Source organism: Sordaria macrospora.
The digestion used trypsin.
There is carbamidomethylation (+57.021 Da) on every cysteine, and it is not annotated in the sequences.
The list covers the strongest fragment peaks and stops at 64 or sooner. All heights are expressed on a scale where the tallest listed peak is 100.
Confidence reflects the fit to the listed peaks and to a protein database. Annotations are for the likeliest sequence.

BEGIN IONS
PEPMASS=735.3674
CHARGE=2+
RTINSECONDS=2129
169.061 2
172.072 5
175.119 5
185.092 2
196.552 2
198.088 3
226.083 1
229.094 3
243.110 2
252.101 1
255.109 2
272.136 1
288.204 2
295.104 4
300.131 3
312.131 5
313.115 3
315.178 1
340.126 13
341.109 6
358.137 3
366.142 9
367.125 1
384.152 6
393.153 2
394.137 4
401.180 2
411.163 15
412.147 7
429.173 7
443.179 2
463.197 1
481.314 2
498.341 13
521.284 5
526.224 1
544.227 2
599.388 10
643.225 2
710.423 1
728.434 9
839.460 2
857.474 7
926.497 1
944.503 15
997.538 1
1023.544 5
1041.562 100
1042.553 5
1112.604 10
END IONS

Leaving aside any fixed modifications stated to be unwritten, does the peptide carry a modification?
Modifications to report: none.

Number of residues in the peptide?
Residue count: 14.

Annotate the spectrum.
| m/z | ion |
|---|---|
| 175.12 | y1 +R |
| 288.20 | y2 +L |
| 498.34 | y4 +PL |
| 599.39 | y5 +T |
| 728.43 | y6 +E |
| 857.47 | y7 +E |
| 944.50 | y8 +S |
| 1041.56 | y9 +P |
| 521.28 | y9++ |
| 1112.60 | y10 +A |
| 358.14 | b4 |
| 429.17 | b5 +A |
| 526.22 | b6 +P |
| 481.31 | y4-NH3 |
| 710.42 | y6-H2O |
| 839.46 | y7-H2O |
| 926.50 | y8-H2O |
| 1023.54 | y9-H2O |
| 169.06 | b2-H2O |
| 226.08 | b3-H2O |
| 340.13 | b4-H2O |
| 341.11 | b4-NH3 |
| 411.16 | b5-H2O |
| 412.15 | b5-NH3 |
| 401.18 | a5 |
| 172.07 | internal-GN |
| 185.09 | internal-PS |
| 229.09 | internal-GGN |
| 243.11 | internal-GNA |
| 300.13 | internal-GGNA |
| 443.18 | internal-PSEE |
| 544.23 | internal-PSEET |

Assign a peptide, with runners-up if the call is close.
EGGNAPSEETPLLR
P(correct): 0.99